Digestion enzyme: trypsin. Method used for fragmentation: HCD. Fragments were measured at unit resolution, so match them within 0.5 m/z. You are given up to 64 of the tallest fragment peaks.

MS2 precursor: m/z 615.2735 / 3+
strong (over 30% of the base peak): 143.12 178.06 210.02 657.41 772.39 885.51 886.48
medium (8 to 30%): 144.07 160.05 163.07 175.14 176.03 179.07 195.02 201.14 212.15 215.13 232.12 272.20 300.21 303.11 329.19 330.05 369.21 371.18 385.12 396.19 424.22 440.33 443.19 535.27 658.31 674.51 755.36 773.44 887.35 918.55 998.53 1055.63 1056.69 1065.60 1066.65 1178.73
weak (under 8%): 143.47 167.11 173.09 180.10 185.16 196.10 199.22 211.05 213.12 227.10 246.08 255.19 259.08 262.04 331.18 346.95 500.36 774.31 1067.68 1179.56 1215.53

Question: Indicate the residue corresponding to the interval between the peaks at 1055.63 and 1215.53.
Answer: Observed difference: 159.90. Matching residue: cysteine (C) with carbamidomethylation. Residue mass: 160.03.

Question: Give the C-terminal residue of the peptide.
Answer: R (arginine).

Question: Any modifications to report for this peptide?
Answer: Yes, the peptide has carbamidomethylation on C7 and carbamidomethylation on C13.

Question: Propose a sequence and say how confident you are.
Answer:
#1 GLEAEEC(cam)GILDGC(cam)AHGR: 99%

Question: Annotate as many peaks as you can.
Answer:
175.14	y1 +R
232.12	y2 +G
369.21	y3 +H
185.16	y3(2+)
440.33	y4 +A
657.41	y6 +GC(cam)
329.19	y6(2+)
772.39	y7 +D
885.51	y8 +L
998.53	y9 +I
1055.63	y10 +G
1215.53	y11 +C(cam)
300.21	b3 +GLE
371.18	b4 +A
500.36	b5 +E
215.13	y2-NH3
755.36	y7-NH3
143.12	a2
272.20	a3
443.19	y8(2+) or y12-H2O(3+)
658.31	y6 M+1
773.44	y7 M+1
886.48	y8 M+1
1056.69	y10 M+1

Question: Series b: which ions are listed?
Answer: b3, b4 and b5.

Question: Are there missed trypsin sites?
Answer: No site was missed.